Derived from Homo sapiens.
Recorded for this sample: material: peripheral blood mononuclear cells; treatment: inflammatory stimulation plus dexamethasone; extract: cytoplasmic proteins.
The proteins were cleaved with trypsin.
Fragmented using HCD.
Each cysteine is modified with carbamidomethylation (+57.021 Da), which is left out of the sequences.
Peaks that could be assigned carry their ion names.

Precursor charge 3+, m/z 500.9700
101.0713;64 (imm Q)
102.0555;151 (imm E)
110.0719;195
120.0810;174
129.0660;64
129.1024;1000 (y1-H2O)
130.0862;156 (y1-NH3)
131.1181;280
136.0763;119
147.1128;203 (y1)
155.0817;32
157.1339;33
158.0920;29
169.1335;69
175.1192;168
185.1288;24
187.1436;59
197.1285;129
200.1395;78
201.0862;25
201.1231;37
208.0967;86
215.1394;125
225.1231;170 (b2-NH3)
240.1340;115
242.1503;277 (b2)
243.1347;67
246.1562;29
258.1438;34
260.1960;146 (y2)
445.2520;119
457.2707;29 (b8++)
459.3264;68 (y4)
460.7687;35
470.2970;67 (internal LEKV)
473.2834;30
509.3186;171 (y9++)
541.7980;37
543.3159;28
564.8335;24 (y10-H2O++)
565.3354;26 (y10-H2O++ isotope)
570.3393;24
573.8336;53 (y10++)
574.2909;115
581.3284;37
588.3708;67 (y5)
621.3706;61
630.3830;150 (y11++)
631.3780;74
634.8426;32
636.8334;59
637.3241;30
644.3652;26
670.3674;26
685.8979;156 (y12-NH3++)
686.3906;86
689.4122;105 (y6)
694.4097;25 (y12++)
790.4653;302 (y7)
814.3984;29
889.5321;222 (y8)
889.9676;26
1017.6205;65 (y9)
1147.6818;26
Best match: LQLEKVTTEAKLK
How sure: firm
Modifications: none
Molecular formula: C67H121N17O21
Theoretical neutral mass: 1499.8923 Da
Explained intensity: 56%
Backbone bonds with an ion: 11 of 12
Protein's organism: Homo sapiens
Precursor neutral mass: 1499.888 Da
Order taken from the database: A10-K11